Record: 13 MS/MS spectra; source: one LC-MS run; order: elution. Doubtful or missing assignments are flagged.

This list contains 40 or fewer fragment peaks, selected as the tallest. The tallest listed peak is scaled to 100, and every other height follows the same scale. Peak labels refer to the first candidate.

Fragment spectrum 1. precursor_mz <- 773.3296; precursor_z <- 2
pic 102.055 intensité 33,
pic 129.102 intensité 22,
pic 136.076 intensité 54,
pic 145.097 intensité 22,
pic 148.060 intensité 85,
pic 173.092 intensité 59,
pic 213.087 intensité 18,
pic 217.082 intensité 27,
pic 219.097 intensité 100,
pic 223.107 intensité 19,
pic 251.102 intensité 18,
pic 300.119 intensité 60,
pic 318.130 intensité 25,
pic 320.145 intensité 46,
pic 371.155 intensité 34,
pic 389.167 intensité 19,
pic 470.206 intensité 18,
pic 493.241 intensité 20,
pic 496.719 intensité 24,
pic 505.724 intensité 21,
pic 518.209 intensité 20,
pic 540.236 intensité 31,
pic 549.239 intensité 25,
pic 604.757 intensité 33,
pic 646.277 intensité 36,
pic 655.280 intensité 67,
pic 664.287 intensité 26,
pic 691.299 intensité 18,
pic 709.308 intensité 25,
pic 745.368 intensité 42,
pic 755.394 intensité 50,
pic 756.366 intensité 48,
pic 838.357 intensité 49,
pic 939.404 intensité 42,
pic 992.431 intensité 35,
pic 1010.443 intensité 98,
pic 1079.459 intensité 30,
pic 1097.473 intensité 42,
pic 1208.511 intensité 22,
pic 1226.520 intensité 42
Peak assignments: 148.06 = y1; 219.10 = y2; 320.15 = y3; 251.10 = b2; 493.24 = b4; 709.31 = b6; 838.36 = b7; 939.40 = b8; 470.21 = b8²⁺; 1010.44 = b9; 505.72 = b9²⁺; 1097.47 = b10; 549.24 = b10²⁺; 1226.52 = b11; 664.29 = b12²⁺; 518.21 = y5-H2O; 691.30 = b6-H2O; 992.43 = b9-H2O; 496.72 = b9-H2O²⁺; 1079.46 = b10-H2O; 540.24 = b10-H2O²⁺; 1208.51 = b11-H2O; 604.76 = b11-H2O²⁺; 655.28 = b12-H2O²⁺; 223.11 = a2; 145.10 = internal TA-CO; 173.09 = internal TA; 217.08 = internal SE; 300.12 = internal SET-H2O; 318.13 = internal SET; 389.17 = internal ETAS; 102.06 = immonium E; 136.08 = immonium Y
Top hit: YSNKSEETASETAE (99%)

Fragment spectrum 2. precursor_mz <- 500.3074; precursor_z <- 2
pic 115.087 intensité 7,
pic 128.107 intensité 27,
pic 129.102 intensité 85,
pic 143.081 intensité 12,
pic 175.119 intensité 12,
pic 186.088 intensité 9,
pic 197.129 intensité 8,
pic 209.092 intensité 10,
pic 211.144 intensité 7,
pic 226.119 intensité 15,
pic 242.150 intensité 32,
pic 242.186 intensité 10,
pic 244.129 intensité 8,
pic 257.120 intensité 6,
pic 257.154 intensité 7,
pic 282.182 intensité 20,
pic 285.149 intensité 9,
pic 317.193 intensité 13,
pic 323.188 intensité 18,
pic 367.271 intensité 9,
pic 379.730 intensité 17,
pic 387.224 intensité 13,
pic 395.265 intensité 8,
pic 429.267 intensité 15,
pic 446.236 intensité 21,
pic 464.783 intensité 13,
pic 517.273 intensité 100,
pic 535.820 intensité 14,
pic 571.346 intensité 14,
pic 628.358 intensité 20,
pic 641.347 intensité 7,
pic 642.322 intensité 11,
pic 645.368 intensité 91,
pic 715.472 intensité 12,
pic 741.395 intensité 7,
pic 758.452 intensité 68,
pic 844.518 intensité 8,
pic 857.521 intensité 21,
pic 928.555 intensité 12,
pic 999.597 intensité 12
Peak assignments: 175.12 = y1; 317.19 = y3; 446.24 = y4; 517.27 = y5; 645.37 = y6; 323.19 = y6²⁺; 758.45 = y7; 379.73 = y7²⁺; 857.52 = y8; 429.27 = y8²⁺; 928.56 = y9; 464.78 = y9²⁺; 143.08 = b2; 242.15 = b3; 115.09 = a2; 999.60 = p; 242.19 = internal LK
Top hit: AAVLKAEAAR (90%)

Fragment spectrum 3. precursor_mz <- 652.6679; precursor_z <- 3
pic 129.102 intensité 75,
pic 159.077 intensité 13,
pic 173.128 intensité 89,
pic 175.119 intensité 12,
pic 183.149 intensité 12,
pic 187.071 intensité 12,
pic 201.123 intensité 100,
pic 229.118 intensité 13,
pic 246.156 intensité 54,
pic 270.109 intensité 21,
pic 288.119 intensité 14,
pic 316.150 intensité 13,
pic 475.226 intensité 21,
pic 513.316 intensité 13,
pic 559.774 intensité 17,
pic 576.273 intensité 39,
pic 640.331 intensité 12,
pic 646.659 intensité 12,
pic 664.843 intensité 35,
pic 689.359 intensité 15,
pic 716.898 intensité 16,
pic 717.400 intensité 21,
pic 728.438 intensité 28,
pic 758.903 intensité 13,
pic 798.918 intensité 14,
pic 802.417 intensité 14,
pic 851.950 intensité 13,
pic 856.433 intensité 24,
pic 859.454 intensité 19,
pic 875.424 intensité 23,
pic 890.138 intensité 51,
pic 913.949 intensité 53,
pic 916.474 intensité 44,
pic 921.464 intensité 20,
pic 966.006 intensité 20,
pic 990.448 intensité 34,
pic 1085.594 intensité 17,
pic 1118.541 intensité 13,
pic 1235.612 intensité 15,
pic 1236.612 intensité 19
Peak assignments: 175.12 = y1; 513.32 = y5; 798.92 = y15²⁺; 856.43 = y16²⁺; 913.95 = y17²⁺; 646.66 = p-NH3³⁺
Top hit: KDDCFGRLVSFSSPALGR as its M+1 isotope (90%)

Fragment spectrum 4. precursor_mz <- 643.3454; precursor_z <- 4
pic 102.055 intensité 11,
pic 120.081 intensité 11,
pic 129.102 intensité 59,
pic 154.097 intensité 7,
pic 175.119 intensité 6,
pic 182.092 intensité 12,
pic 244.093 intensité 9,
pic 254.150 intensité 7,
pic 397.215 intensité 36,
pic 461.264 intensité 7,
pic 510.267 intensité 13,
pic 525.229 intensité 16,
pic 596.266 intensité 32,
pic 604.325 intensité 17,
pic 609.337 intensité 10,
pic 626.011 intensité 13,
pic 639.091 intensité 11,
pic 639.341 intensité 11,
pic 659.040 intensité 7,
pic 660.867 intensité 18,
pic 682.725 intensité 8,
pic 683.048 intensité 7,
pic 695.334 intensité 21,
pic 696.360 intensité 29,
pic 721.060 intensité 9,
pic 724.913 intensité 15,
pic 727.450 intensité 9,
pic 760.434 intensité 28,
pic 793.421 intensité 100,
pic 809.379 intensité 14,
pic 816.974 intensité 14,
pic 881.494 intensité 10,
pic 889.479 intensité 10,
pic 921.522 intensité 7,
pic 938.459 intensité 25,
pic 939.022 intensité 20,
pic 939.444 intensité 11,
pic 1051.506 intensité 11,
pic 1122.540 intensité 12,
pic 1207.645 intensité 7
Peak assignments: 175.12 = y1; 510.27 = y4; 609.34 = y5; 696.36 = y6; 793.42 = y7; 397.22 = y7²⁺; 921.52 = y8; 461.26 = y8²⁺; 1207.65 = y11; 604.33 = y11²⁺; 660.87 = y12²⁺; 724.91 = y13²⁺; 760.43 = y14²⁺; 816.97 = y15²⁺; 881.49 = y16²⁺; 626.01 = y17³⁺; 659.04 = y18³⁺; 682.73 = y19³⁺; 721.06 = y20³⁺; 525.23 = b5; 596.27 = b6; 695.33 = b7; 809.38 = b8; 1051.51 = b10; 1122.54 = b11; 889.48 = b17²⁺; 182.09 = b2-H2O; 639.09 = p-NH3⁴⁺; 244.09 = internal NE; 102.06 = immonium E; 639.34 = p-NH3⁴⁺ 13C
Top hit: QAVE[-18.0106]DAVNEIAKITGQKPSVTYAR (35%); or QAVEDAVNE[-18.0106]IAKITGQKPSVTYAR (25%); or QAVED[-18.0106]AVNEIAKITGQKPSVTYAR (20%)

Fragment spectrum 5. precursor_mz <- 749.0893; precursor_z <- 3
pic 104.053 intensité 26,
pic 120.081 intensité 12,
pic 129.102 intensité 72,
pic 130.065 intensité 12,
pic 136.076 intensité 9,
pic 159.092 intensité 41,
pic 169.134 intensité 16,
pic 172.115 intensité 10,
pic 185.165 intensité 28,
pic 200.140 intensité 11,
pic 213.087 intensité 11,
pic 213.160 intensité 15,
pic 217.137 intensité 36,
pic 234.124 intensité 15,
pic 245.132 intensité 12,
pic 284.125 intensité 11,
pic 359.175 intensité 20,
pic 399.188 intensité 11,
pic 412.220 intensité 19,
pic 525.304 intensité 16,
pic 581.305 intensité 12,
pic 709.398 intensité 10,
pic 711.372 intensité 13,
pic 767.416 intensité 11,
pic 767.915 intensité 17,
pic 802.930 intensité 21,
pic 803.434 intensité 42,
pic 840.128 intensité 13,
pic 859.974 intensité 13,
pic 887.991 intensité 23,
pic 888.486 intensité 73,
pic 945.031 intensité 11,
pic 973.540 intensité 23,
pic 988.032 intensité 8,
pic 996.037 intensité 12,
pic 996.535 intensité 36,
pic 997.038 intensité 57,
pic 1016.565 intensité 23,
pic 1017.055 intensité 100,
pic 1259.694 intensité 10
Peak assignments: 711.37 = y14²⁺; 767.92 = y15²⁺; 803.43 = y16²⁺; 859.97 = y17²⁺; 888.49 = y18²⁺; 945.03 = y19²⁺; 973.54 = y20²⁺; 1017.06 = y21²⁺; 213.16 = b2; 359.18 = y7-H2O²⁺; 185.17 = a2; 104.05 = immonium M
Top hit: VLSGLGIAIVSTSRGVMTGAQ[+0.9840]AR (80%)

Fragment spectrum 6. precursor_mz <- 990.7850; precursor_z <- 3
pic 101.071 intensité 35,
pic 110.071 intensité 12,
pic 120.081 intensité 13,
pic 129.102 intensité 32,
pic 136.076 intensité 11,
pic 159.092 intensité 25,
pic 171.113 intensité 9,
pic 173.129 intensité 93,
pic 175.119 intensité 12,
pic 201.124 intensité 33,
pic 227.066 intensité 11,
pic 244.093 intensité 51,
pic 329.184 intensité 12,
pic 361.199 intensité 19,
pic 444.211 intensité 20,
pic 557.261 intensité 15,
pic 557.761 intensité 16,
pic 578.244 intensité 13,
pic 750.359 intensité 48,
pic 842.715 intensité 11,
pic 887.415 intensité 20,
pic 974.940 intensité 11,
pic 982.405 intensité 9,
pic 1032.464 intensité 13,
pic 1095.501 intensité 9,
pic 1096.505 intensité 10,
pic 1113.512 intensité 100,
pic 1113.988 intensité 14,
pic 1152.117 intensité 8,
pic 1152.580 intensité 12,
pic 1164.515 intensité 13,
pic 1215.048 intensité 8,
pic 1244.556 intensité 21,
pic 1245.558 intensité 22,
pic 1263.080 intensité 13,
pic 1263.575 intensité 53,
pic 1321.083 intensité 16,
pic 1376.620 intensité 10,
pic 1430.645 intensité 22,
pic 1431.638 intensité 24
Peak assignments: 175.12 = y1; 361.20 = y2; 750.36 = y5; 887.42 = y6; 1113.51 = y8; 557.26 = y8²⁺; 1244.56 = y9; 1430.65 = y10; 1263.08 = y20²⁺; 201.12 = b2; 329.18 = b3; 444.21 = b4; 1095.50 = y8-H2O; 173.13 = a2; 244.09 = internal QD; 578.24 = internal PTTYD; 101.07 = immonium Q; 110.07 = immonium H; 120.08 = immonium F; 136.08 = immonium Y; 159.09 = immonium W; 557.76 = y8²⁺ 13C; 1096.51 = y8-H2O 13C; 1245.56 = y9 13C; 1263.58 = y20²⁺ 13C; 1431.64 = y10 13C
Top hit: TVQDPTTYDFAGEIWMPEHPYEWR as its M+2 isotope (90%)

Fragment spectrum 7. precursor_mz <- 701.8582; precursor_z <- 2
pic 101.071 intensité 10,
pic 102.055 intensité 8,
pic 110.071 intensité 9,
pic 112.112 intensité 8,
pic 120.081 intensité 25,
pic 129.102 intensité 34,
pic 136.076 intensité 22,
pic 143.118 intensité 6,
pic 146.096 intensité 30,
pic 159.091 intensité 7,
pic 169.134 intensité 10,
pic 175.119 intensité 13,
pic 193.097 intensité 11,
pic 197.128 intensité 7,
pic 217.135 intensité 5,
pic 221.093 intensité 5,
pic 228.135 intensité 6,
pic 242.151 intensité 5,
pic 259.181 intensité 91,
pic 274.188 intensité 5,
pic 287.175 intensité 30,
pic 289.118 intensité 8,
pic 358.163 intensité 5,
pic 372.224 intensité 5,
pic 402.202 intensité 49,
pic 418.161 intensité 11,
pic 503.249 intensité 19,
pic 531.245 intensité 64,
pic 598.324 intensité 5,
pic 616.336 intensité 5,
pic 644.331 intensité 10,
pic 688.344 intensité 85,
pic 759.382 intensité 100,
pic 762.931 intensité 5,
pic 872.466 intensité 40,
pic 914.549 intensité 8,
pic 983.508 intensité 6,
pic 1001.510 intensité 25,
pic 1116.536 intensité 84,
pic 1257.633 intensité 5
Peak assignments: 175.12 = y1; 688.34 = y6; 759.38 = y7; 872.47 = y8; 1001.51 = y9; 1116.54 = y10; 287.18 = b2; 402.20 = b3; 531.25 = b4; 644.33 = b5; 112.11 = a1; 259.18 = a2; 503.25 = a4; 616.34 = a5; 358.16 = internal DEI; 102.06 = immonium E; 120.08 = immonium F
Top hit: [+26.0157]-LFDEIAPLCAER (85%)

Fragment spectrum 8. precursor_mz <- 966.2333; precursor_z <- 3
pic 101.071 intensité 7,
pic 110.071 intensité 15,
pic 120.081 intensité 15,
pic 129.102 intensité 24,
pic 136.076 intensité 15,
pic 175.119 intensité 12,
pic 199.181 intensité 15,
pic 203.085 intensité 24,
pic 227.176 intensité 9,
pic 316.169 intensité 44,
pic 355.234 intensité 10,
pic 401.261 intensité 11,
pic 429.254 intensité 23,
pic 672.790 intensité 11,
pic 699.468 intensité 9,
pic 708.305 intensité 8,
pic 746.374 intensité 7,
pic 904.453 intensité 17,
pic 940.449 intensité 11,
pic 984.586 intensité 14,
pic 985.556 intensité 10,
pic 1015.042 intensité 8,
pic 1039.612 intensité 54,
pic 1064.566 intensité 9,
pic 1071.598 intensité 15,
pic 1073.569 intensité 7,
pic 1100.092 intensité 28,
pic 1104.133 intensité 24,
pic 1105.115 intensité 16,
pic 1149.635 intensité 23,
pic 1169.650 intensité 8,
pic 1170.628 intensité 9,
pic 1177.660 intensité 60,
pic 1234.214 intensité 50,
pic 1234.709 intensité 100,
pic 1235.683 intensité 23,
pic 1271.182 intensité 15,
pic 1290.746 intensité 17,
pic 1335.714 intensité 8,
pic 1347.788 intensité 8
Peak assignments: 175.12 = y1; 1073.57 = y9; 1039.61 = y17²⁺; 1104.13 = y18²⁺; 1177.66 = y19²⁺; 1234.21 = y20²⁺; 1290.75 = y21²⁺; 203.09 = b2; 316.17 = b3; 429.25 = b4; 401.26 = a4; 199.18 = internal LI-CO; 227.18 = internal LI; 110.07 = immonium H; 120.08 = immonium F; 136.08 = immonium Y; 1234.71 = y20²⁺ 13C
Top hit: MALILFEPFIIHRLKELGYVHTVR as its M+1 isotope (90%)

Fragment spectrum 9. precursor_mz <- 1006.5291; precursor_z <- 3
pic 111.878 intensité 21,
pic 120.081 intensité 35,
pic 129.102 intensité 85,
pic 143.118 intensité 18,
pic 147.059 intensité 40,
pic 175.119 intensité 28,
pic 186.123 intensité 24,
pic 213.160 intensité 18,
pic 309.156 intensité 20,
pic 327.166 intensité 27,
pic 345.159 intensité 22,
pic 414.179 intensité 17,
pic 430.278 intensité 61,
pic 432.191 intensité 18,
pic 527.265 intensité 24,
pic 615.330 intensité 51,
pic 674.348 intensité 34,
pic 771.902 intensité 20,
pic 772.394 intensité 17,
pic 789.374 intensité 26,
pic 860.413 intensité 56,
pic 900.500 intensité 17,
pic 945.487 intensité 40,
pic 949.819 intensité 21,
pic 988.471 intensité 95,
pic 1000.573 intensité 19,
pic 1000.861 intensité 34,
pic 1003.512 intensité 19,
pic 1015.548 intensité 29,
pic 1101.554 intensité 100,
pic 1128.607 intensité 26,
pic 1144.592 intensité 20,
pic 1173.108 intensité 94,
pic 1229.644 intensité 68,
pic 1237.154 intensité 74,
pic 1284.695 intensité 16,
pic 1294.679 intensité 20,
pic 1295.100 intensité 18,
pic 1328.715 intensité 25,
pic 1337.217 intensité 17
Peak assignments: 175.12 = y1; 430.28 = y4; 674.35 = y6; 789.37 = y7; 860.41 = y8; 988.47 = y9; 1101.55 = y10; 1229.64 = y11; 615.33 = y11²⁺; 1328.72 = y12; 945.49 = y17²⁺; 1144.59 = y21²⁺; 1173.11 = y22²⁺; 1337.22 = y25²⁺; 949.82 = y26³⁺; 345.16 = b3; 432.19 = b4; 900.50 = b9; 1128.61 = b11; 1284.70 = b13; 771.90 = b15²⁺; 1015.55 = b19²⁺; 414.18 = b4-H2O; 527.27 = b5-H2O; 143.12 = a2; 1000.86 = p-NH3³⁺; 186.12 = internal KG; 120.08 = immonium F
Top hit: GIC[+71.0371]SIKGGLLDGVEEFVKIQADEDGVVR (70%)

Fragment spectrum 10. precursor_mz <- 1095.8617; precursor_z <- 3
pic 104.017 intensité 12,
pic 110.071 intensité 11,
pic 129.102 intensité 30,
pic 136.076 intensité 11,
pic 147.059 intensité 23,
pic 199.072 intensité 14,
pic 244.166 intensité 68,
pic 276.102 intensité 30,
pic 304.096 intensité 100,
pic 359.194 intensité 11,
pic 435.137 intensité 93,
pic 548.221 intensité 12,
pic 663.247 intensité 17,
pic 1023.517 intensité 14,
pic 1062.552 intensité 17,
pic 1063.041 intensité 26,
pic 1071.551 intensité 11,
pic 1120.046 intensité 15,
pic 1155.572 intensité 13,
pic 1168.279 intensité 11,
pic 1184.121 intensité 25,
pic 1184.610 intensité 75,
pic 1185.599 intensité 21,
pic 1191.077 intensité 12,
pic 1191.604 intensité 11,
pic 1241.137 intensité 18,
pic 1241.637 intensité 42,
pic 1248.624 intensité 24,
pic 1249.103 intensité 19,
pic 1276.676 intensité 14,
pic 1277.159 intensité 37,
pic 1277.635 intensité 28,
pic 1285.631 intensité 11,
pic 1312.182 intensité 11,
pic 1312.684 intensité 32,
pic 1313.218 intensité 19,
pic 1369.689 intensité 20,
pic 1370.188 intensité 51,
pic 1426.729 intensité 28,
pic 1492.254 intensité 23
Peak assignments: 244.17 = y2; 359.19 = y3; 1023.52 = y8; 1285.63 = y10; 1184.12 = y20²⁺; 1241.14 = y21²⁺; 1276.68 = y22²⁺; 1312.18 = y23²⁺; 1369.69 = y24²⁺; 304.10 = b2; 435.14 = b3; 548.22 = b4; 663.25 = b5; 129.10 = y1-H2O; 1062.55 = y18-NH3²⁺; 147.06 = a1; 276.10 = a2; 136.08 = immonium Y; 1241.64 = y21²⁺ 13C; 1312.68 = y23²⁺ 13C; 1370.19 = y24²⁺ 13C
Top hit: C[+71.0371]EMLDAANPETIDLVSKVFDEYMLKDPK (40%)

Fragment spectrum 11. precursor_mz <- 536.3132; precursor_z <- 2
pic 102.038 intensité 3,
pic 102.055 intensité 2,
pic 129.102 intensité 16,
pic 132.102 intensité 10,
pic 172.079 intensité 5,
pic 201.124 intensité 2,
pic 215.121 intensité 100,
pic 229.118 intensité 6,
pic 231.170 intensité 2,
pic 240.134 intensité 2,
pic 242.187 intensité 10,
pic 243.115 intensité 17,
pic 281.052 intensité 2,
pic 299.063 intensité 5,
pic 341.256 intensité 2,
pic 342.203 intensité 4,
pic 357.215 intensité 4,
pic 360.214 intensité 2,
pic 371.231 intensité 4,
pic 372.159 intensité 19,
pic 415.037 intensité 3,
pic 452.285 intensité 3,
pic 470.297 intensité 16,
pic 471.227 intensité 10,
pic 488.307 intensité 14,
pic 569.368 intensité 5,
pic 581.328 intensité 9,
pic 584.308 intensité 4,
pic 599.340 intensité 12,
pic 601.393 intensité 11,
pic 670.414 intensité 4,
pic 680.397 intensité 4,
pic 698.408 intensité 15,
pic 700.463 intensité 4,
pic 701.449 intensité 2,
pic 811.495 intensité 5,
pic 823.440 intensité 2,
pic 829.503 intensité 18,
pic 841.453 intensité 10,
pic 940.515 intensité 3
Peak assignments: 132.10 = y1; 231.17 = y2; 360.21 = y3; 488.31 = y4; 601.39 = y5; 700.46 = y6; 829.50 = y7; 243.12 = b2; 372.16 = b3; 471.23 = b4; 584.31 = b5; 841.45 = b7; 940.52 = b8; 342.20 = y3-H2O; 470.30 = y4-H2O; 811.50 = y7-H2O; 823.44 = b7-H2O; 102.04 = a1; 215.12 = a2; 201.12 = internal EV-CO; 229.12 = internal EV; 242.19 = internal LK; 341.26 = internal VLK; 357.22 = internal KEV; 371.23 = internal LKE; 102.06 = immonium E
Top hit: [+26.0157]-CIEVLKEVL (85%)

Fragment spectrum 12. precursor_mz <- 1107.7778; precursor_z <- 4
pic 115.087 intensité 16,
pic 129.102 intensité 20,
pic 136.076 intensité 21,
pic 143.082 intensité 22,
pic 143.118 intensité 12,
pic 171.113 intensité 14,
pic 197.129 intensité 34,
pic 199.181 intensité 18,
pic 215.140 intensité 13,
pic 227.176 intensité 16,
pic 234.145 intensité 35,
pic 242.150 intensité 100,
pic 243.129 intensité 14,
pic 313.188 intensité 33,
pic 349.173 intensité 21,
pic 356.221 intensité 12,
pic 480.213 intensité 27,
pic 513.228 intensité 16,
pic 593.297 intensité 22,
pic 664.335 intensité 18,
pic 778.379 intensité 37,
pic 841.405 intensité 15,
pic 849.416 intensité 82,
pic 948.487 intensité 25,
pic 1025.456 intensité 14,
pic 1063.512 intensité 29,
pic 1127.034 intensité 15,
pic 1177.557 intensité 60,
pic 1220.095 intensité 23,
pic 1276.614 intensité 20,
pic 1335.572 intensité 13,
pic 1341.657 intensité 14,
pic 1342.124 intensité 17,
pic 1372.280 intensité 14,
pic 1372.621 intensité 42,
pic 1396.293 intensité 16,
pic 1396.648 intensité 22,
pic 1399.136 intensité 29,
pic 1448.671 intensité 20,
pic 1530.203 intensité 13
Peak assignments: none
Top hit: unassigned

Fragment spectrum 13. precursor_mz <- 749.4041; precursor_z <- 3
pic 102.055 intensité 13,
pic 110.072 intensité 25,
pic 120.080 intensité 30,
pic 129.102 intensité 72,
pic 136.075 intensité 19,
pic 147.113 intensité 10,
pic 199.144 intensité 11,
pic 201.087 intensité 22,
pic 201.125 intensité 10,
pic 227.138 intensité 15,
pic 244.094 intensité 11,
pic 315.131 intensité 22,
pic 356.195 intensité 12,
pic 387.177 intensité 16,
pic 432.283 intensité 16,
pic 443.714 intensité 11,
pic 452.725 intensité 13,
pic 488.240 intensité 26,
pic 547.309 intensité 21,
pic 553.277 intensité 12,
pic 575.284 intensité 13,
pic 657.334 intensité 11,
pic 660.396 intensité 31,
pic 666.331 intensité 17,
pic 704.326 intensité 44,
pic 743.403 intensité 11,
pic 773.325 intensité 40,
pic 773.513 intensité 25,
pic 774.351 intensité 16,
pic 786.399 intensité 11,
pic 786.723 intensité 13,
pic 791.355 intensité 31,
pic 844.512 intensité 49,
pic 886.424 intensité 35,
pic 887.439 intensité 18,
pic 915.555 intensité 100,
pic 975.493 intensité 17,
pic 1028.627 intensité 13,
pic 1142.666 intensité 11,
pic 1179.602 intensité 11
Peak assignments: 147.11 = y1; 432.28 = y4; 547.31 = y5; 660.40 = y6; 844.51 = y8; 915.56 = y9; 1028.63 = y10; 1142.67 = y11; 227.14 = b2; 575.28 = b5; 704.33 = b6; 791.36 = b7; 975.49 = b9; 129.10 = y1-H2O; 356.20 = b3-H2O; 886.42 = b8-H2O; 199.14 = a2; 743.40 = p-H2O³⁺; 201.09 = internal AE; 201.13 = internal SI; 244.09 = internal NE; 315.13 = internal AEN; 102.06 = immonium E; 120.08 = immonium F
Top hit: [+26.0157]-LSFSNESIAENIAALIDSVVK (80%)

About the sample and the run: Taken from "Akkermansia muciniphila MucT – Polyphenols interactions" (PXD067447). The sample material stems from Akkermansia muciniphila ATCC BAA-835. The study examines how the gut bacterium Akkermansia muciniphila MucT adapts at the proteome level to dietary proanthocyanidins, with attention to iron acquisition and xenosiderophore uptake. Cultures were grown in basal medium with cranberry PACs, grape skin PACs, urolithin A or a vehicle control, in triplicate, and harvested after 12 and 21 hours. The proteins were cleaved with trypsin. Run on Orbitrap Exploris 480, fragmented with HCD.